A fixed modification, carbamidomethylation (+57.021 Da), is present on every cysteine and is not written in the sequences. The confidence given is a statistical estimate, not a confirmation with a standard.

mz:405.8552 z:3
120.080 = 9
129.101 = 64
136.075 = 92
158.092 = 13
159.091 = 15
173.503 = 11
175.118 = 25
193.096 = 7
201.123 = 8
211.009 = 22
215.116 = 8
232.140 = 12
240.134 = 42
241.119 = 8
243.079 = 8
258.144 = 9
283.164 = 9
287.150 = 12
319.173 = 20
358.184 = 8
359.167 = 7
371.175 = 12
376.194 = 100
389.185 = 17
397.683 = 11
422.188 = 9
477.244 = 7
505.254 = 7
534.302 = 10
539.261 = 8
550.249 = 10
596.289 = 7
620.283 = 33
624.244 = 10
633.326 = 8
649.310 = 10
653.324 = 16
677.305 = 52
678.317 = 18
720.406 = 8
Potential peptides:
#1 FRGGSDGYGSGR (confidence 99%)
Share of listed intensity explained: 56%; Backbone bonds with an ion: 7 of 11; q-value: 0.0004; Species: Mus musculus; Precursor neutral mass: 1214.544 Da; Specificity: one end was not made by the enzyme
What each peak is: 376.194: y(4) | 136.075: imm. Y | 677.305: b(7) | 620.283: b(6) | 175.118: y(1) | 319.173: y(3) | 158.092: y(1)-NH3 | 232.140: y(2) | 287.150: b(2)-NH3 | 649.310: a(7) | 120.080: imm. F | 358.184: y(4)-H2O | 539.261: y(5) | 215.116: y(2)-NH3 | 505.254: b(5) | 596.289: y(6) | 359.167: y(4)-NH3

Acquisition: The sample material stems from Mus musculus. Protein cleavage by trypsin. Which instrument and fragmentation? Orbitrap Fusion Lumos and HCD.